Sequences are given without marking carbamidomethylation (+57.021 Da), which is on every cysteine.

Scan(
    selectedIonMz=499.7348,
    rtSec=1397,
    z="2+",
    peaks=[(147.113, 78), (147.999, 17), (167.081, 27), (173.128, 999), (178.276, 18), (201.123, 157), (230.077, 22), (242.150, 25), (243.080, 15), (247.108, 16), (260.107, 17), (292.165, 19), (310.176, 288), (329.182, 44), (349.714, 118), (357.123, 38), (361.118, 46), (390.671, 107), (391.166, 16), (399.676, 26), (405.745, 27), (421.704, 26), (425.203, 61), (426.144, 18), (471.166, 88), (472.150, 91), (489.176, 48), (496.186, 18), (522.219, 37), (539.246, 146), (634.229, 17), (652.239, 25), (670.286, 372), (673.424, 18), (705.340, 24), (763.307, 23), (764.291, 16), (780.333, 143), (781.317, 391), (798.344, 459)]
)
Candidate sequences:
- SLQMNDYK [0.99]
Modified residues: none; Formula: C42H67N11O15S; Monoisotopic mass: 997.4539 Da; Error: +1.2 ppm; Matched intensity: 85%; Cleavages seen: 6 of 7; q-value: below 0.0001; Residues the ladder does not order: S1-L2
Ions assigned: 147.11 [y1] | 310.18 [y2] | 425.20 [y3] | 539.25 [y4] | 670.29 [y5] | 798.34 [y6] | 399.68 [y6 2+] | 201.12 [b2] | 329.18 [b3] | 292.17 [y2-H2O] | 522.22 [y4-NH3] | 780.33 [y6-H2O] | 781.32 [y6-NH3] | 390.67 [y6-H2O 2+] | 391.17 [y6-NH3 2+] | 173.13 [a2] | 230.08 [int(ND)] | 242.15 [int(LQ)] | 260.11 [int(QM)] | 361.12 [int(MND)] | 489.18 [int(QMND)]

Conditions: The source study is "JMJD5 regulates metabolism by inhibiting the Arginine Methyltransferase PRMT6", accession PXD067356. The study's record names Homo sapiens and Mus musculus. The proteins underwent trypsin digestion. MS2 spectra: HCD, acquired on Orbitrap Fusion Lumos.